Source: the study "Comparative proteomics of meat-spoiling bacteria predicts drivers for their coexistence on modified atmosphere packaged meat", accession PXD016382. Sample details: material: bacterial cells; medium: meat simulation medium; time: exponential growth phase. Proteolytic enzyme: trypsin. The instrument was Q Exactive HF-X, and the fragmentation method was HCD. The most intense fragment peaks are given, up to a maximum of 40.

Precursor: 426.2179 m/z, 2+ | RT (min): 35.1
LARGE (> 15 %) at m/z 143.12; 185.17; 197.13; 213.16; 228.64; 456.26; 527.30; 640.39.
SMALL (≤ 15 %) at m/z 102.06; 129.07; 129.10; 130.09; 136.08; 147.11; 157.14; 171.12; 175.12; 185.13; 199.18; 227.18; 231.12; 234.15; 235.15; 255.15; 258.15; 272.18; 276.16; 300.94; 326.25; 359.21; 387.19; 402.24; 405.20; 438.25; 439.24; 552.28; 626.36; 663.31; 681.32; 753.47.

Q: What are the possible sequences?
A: {"GIEFEEK": 0.99}

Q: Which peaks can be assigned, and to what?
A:
ion	m/z
a2+	143.12
y5+	681.32
b2+	171.12
y1-H2O+	129.10
y1+	147.11
y2+	276.16
y2-H2O+	258.15
y5-H2O+	663.31
y4+	552.28
y3-H2O+	387.19
E immonium	102.06
y1-NH3+	130.09
y3+	405.20
Probably co-isolated: VIIAPSPR/2 at m/z 426.78, with y1+ 175.12, b2+ 213.16, y2+ 272.18, b3+ 326.25, y3+ 359.21, y4+ 456.26, y5+ 527.30, y6+ 640.39, y7+ 753.47